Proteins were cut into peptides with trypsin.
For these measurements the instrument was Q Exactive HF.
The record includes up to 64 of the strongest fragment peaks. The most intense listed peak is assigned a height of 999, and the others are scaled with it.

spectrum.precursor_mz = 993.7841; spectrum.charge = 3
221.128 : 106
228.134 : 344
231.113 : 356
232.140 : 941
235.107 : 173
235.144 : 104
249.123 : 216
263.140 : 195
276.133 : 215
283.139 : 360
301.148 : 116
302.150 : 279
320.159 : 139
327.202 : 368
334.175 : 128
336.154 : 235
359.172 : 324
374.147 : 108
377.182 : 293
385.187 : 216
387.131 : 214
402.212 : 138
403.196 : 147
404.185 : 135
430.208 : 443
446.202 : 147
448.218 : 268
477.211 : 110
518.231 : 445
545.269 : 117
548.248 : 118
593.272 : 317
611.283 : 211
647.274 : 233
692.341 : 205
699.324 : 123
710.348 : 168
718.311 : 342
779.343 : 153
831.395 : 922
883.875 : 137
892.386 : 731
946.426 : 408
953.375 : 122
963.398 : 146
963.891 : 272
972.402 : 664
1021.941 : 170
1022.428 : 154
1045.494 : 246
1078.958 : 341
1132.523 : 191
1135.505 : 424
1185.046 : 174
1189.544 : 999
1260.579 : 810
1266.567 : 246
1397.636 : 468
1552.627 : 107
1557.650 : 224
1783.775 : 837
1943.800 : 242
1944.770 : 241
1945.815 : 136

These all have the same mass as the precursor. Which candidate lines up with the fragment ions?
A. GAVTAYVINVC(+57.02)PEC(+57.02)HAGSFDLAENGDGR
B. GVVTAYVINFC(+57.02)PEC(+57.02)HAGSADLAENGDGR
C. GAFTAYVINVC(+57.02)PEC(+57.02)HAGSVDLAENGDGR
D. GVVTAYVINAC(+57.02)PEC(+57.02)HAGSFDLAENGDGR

Final answer: C, GAFTAYVINVC(+57.02)PEC(+57.02)HAGSVDLAENGDGR. b and y ions matched to peaks: 8 for A, 7 for B, 28 for C and 7 for D.

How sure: 99%
Peak assignments:
- internal FT-CO, 221.128
- internal IN, 228.134
- internal FT-H2O, 231.113
- y2, 232.140
- internal AY, 235.107
- internal YV-CO, 235.144
- internal FT, 249.123
- internal YV, 263.140
- b3, 276.133
- internal AFT-H2O, 302.150
- internal AFT, 320.159
- internal VIN, 327.202
- internal AYV, 334.175
- internal TAY, 336.154
- b4-H2O, 359.172
- internal NVC(+57.02), 374.147
- b4, 377.182
- internal C(+57.02)PE, 387.131
- y4, 404.185
- b5-H2O, 430.208
- b5, 448.218
- y5, 518.231
- b6-H2O, 593.272
- b6, 611.283
- y6, 647.274
- b7-H2O, 692.341
- y14++, 699.324
- b7, 710.348
- y7, 718.311
- y15++, 779.343
- y8, 831.395
- y17-NH3++, 883.875
- y17++, 892.386
- y9, 946.426
- y18-H2O++, 963.398
- y18-NH3++, 963.891
- y18++, 972.402
- y19++, 1021.941
- y10, 1045.494
- y20++, 1078.958
- y11, 1132.523
- y21++, 1135.505
- y22++, 1185.046
- y12, 1189.544
- y13, 1260.579
- y23++, 1266.567
- y14, 1397.636
- y17, 1783.775
- y18, 1943.800